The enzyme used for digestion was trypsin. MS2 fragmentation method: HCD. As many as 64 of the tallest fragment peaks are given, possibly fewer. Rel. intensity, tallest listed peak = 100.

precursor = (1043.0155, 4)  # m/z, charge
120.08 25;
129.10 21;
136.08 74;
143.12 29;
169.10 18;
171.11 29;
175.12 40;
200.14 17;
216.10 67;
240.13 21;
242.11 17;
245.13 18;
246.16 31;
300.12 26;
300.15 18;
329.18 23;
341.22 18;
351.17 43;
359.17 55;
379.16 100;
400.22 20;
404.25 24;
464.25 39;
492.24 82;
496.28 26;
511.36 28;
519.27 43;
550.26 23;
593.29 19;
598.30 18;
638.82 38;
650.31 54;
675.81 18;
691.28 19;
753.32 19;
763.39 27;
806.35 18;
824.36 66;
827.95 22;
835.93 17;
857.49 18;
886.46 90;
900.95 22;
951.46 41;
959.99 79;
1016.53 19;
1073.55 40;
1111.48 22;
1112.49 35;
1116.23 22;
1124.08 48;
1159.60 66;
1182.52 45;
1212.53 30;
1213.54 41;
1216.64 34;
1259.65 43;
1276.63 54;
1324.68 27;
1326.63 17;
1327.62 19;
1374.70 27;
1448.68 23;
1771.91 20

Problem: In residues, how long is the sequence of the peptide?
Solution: Its length is 39 residues.

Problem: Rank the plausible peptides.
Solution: {"SGAYITC(cam)APFNPAATESIATNIFPLLGDPTSENKTDEKK": "99%"}

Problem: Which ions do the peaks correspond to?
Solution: imm. F at 120.08; y1-H2O at 129.10; imm. Y at 136.08; LG-CO internal at 143.12; AP internal at 169.10; LG internal at 171.11; b3 at 216.10; PAA internal at 240.13; PF internal at 245.13; TNI internal at 329.18; a4 at 351.17; PFN internal at 359.17; b4 at 379.16; IATN internal at 400.22; y3 at 404.25; a5 at 464.25; b5 at 492.24; PLLGD internal at 496.28; b6 at 593.29; PFNPAA internal at 598.30; y11++ at 638.82; b7 at 753.32; b8-H2O at 806.35; b8 at 824.36; y16++ at 886.46; y17++ at 959.99; y18++ at 1016.53; y19++ at 1073.55; y20++ at 1124.08; y21++ at 1159.60; b11 at 1182.52; y23++ at 1259.65; y11 at 1276.63; y25++ at 1374.70; y13 at 1448.68; y16 at 1771.91

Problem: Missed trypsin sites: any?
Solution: The number of missed sites is 2: after K34 and K38.